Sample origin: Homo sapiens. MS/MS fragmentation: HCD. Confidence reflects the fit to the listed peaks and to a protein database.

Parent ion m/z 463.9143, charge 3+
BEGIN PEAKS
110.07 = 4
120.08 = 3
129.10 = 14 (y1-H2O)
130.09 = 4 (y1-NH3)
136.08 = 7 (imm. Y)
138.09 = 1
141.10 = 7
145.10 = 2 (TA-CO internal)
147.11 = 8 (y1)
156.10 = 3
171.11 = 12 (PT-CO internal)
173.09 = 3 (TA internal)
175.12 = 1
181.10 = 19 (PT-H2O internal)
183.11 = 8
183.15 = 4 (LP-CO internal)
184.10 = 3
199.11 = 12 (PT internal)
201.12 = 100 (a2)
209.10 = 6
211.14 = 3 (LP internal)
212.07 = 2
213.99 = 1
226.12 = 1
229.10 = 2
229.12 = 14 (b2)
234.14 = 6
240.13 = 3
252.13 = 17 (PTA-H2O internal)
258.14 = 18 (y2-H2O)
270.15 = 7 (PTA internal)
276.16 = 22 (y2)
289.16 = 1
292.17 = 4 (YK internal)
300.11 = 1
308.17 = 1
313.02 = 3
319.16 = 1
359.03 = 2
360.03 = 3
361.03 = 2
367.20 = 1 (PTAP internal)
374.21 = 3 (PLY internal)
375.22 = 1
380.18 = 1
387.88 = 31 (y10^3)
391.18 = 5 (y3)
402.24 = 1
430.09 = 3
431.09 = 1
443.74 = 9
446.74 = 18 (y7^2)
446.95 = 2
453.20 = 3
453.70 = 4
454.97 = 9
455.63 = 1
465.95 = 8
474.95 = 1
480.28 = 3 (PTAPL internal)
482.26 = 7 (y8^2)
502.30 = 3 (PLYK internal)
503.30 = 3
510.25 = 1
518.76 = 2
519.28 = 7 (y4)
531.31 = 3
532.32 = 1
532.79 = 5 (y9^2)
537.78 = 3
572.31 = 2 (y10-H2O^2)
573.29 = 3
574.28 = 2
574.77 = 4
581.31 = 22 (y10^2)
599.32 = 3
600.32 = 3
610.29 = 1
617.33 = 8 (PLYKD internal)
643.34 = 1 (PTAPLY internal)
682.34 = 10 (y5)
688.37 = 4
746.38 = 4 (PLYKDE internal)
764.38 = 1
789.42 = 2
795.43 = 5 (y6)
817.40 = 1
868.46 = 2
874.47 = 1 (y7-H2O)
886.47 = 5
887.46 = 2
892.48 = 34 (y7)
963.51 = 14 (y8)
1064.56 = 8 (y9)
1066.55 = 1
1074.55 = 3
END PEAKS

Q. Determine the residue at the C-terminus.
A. Lysine, K.

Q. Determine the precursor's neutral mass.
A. It comes to 1388.721 Da, via (m/z − 1.00728) × 3.

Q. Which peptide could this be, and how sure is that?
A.
1. DLPTAPLYKDEK (firm, 99%)